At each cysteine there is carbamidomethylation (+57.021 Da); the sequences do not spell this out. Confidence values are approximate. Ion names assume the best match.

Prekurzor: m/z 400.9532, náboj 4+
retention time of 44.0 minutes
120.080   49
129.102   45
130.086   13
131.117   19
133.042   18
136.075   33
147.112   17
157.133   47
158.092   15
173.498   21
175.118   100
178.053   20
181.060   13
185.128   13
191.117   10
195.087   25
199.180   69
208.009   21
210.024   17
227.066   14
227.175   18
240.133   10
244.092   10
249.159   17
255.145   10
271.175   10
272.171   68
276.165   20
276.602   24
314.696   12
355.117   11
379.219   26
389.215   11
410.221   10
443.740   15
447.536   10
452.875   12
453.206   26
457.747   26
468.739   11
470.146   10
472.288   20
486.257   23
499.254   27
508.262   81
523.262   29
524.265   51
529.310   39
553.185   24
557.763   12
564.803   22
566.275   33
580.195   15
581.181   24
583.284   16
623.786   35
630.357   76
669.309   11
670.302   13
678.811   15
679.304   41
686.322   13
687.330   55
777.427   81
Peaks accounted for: y1 at 175.118, y2 at 272.171, y4 at 529.310, y5 at 630.357, y6 at 777.427, y6²⁺ at 389.215, y7²⁺ at 457.747, y8²⁺ at 486.257, y9²⁺ at 566.275, y10²⁺ at 623.786, b2 at 227.175, y1-NH3 at 158.092, y2-NH3 at 255.145, y9-NH3²⁺ at 557.763, y11-H2O²⁺ at 678.811, y11-NH3²⁺ at 679.304, b6-H2O at 669.309, a2 at 199.180, internal GH at 195.087, internal QD at 244.092, internal CGH at 355.117, internal DCGH at 470.146, imm. F at 120.080, imm. C(cam) at 133.042
Candidate: LLQDCGHFTEKPR
Chance of being right: 99%
Modified residues: only the fixed ones; Chemical formula: C69H109N21O21S; Calculated monoisotopic mass: 1599.7828 Da; Share of listed intensity explained: 47%; Bond coverage: 10 of 12; Species: Mus musculus

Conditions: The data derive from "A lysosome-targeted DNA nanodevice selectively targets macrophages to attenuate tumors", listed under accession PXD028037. Sampled organism(s): Mus musculus. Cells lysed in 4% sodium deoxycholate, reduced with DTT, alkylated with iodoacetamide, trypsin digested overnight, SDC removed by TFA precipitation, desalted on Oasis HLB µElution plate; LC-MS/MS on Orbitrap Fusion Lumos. Cleaved with trypsin. MS instrument: Orbitrap Fusion Lumos | fragmentation: HCD.